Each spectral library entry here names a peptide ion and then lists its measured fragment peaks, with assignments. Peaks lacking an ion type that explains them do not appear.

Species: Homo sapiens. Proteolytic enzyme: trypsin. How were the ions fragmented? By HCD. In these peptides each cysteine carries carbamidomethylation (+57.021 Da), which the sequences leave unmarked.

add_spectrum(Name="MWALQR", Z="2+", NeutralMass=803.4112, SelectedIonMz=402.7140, productMz=[673.379, 656.352, 487.300, 470.273, 416.262, 399.236, 389.165, 328.680, 318.128, 313.189, 303.178, 290.133, 286.151, 258.124, 242.150, 230.129, 185.129, 175.119, 159.092, 158.095, 157.134, 157.108, 112.087], int=[0.370, 0.027, 1.000, 0.056, 0.151, 0.035, 0.018, 0.039, 0.085, 0.017, 0.056, 0.385, 0.122, 0.029, 0.030, 0.017, 0.028, 0.210, 0.157, 0.022, 0.029, 0.013, 0.012], label=["y5", "y5-NH3", "y4", "y4-NH3", "y3", "y3-NH3", "b3", "y5-NH3^2", "b2", "int ALQ", "y2", "a2", "y2-NH3", "int WA", "int LQ", "int WA-CO", "int AL", "y1", "immonium W", "y1-NH3", "int AL-CO", "y1-H2O", "immonium R-NH3"])
Posterior probability: 0.99

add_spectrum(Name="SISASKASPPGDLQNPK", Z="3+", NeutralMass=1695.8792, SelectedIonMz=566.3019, productMz=[965.508, 868.462, 748.889, 714.376, 669.856, 626.338, 483.254, 201.124, 173.129, 159.077, 147.113, 131.082, 129.103], int=[0.060, 0.166, 0.207, 0.055, 0.739, 0.195, 0.044, 0.292, 1.000, 0.061, 0.048, 0.063, 0.254], label=["y9", "y8", "y15^2", "y6", "y13^2", "y12^2", "y9^2", "b2", "a2", "int SA", "y1", "int SA-CO", "y1-H2O"])
Posterior probability: 0.95